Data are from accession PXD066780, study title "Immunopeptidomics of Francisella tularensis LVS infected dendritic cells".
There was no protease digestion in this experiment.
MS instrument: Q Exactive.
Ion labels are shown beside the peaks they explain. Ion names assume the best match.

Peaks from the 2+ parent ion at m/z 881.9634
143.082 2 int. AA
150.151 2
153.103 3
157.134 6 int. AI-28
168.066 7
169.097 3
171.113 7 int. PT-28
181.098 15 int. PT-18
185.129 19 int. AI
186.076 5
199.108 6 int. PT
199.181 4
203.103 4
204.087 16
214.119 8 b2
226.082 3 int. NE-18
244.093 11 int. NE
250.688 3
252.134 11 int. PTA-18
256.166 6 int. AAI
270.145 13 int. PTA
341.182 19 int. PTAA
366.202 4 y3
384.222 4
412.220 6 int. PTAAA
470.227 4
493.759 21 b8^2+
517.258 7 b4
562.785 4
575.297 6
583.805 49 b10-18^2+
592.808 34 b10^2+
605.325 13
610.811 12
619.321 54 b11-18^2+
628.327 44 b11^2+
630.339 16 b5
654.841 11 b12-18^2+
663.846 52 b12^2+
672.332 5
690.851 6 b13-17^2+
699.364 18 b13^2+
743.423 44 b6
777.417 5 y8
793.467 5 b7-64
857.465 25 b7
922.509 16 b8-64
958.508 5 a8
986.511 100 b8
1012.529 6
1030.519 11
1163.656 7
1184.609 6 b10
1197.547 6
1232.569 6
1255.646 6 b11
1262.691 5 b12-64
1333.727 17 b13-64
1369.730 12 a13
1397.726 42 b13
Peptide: NVM[+15.9949]RIINEPTAAAIAY (99%)
Formula: C77H127N21O24S | Theoretical neutral mass: 1761.9084 Da | Precursor error: +2.2 ppm | Bond coverage: 10 of 15 | Species: Mus musculus | Observed mass: 1761.912 Da | Order taken from the database: N1-V2, M3-R4, P9-T10, I14-Y16